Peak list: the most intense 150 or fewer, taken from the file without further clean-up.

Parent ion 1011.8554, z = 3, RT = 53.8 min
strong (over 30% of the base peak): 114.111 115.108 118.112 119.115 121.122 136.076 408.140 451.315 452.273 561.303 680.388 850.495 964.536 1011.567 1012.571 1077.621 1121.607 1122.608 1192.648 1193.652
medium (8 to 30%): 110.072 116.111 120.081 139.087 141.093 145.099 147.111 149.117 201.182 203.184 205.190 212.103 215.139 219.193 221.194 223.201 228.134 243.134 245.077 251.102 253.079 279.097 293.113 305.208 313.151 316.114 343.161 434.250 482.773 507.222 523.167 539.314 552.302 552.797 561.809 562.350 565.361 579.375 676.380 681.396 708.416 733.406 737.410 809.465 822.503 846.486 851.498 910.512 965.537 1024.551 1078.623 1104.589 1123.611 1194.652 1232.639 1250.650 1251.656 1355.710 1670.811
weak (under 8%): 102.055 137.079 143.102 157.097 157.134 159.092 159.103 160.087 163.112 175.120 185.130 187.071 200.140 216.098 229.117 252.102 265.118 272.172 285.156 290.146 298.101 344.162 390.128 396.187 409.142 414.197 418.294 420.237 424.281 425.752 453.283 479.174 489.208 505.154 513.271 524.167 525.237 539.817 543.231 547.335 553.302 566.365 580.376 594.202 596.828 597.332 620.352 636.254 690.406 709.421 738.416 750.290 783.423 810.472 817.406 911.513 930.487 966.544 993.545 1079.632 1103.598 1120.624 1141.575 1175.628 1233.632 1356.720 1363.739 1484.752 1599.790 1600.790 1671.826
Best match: [+304.2054]-FLDGINIDYEDAIEPNTTEQK[+304.2054]
Match probability: 99%
Modifications: an iTRAQ 8-plex tag on the N-terminus and an iTRAQ 8-plex tag on K21
Molecular formula: C120[13C]14H209N31[15N]2O46
Calculated monoisotopic mass: 3032.5440 Da
Precursor mass error: +0.1 ppm
Share of listed intensity explained: 73%
Cleavages seen: 19 of 20
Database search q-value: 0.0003
From protein: Putative di-N-acetylchitobiase-like isoform X1 (C7M84_022417, A0A423U6L8)
Organism: Penaeus vannamei
Precursor neutral mass: 3032.544 Da
Order taken from the database: F1-L2
Fragment annotation: 451.315 (y1), 579.375 (y2), 708.416 (y3), 809.465 (y4), 910.512 (y5), 1024.551 (y6), 1121.607 (y7), 561.303 (y7++), 1250.650 (y8), 1363.739 (y9), 565.361 (b2), 680.388 (b3), 737.410 (b4), 850.495 (b5), 964.536 (b6), 1077.621 (b7), 1192.648 (b8), 1355.710 (b9), 1484.752 (b10), 1599.790 (b11), 1670.811 (b12), 562.350 (y2-NH3), 690.406 (y3-H2O), 1103.598 (y7-H2O), 1104.589 (y7-NH3), 552.302 (y7-H2O++), 552.797 (y7-NH3++), 1232.639 (y8-H2O), 1175.628 (b8-NH3), 424.281 (a1), 822.503 (a5), 157.134 (AI-CO internal), 185.130 (AI internal), 187.071 (DA internal), 200.140 (IN-CO internal), 212.103 (PN internal), 215.139 (IE-CO internal), 216.098 (NT internal), 228.134 (IN internal), 229.117 (LD internal), 243.134 (IE internal), 245.077 (ED internal), 251.102 (DY-CO internal), 265.118 (YE-CO internal), 279.097 (DY internal), 285.156 (GIN internal), 293.113 (YE internal), 298.101 (EDA-H2O internal), 313.151 (PNT internal), 316.114 (EDA internal), 343.161 (NID internal), 390.128 (DYE-H2O internal), 408.140 (DYE internal), 414.197 (PNTT internal), 479.174 (YEDA internal), 523.167 (DYED internal), 102.055 (E immonium), 136.076 (Y immonium), 114.111 (reporter ion), 115.108 (reporter ion), 116.111 (reporter ion), 118.112 (reporter ion), 119.115 (reporter ion), 121.122 (reporter ion), 137.079 (Y immonium 13C), 344.162 (NID internal 13C), 409.142 (DYE internal 13C), 524.167 (DYED internal 13C), 553.302 (y7-NH3++ 13C), 561.809 (y7++ 13C), 566.365 (b2 13C), 580.376 (y2 13C), 681.396 (b3 13C), 709.421 (y3 13C), 738.416 (b4 13C), 810.472 (y4 13C), 851.498 (b5 13C), 911.513 (y5 13C), 965.537 (b6 13C), 966.544 (b6 13C2), 1078.623 (b7 13C), 1079.632 (b7 13C2), 1122.608 (y7 13C), 1123.611 (y7 13C2), 1193.652 (b8 13C), 1194.652 (b8 13C2), 1233.632 (y8-H2O 13C), 1251.656 (y8 13C), 1356.720 (b9 13C), 1600.790 (b11 13C), 1671.826 (b12 13C)

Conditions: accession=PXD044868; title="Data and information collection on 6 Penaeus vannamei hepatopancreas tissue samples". The sample derives from Penaeus vannamei. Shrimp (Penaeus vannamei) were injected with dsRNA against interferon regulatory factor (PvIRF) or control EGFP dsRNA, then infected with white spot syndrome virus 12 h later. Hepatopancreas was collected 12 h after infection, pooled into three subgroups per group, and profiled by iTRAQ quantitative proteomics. Digested with trypsin. MS/MS acquired on Q Exactive HF.